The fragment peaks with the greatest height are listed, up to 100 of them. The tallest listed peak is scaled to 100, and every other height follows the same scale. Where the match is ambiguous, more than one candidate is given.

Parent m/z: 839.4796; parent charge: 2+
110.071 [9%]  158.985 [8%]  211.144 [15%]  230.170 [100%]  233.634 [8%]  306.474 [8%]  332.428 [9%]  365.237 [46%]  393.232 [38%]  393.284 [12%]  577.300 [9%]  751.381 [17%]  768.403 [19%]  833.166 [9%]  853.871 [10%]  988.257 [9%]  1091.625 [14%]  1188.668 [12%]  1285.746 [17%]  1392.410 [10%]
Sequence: (tmt)-YPPPLIPPRGEVN
Probability correct: 90%
Elemental formula: C76[13C]4H125N18[15N]O20
Error: -0.4 ppm
Bond coverage: 4 of 12
Precursor neutral mass: 1676.945 Da
Stretches of unproven order: P4-I6, P7-N13
Assigned peaks:
tag ion	230.170
a1	365.237
b1	393.232
y7	768.403
y12	1285.746
y7-NH3	751.381
int. PL	211.144
y10	1091.625
y11	1188.668

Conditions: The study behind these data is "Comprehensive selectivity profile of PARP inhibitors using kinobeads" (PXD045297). The sample originates from Homo sapiens. Sample conditions: material: lysate mix of HEK293, K-562, HepG2 cells and placenta; method: kinobeads pull-down, TMT labelled. The digestion used trypsin.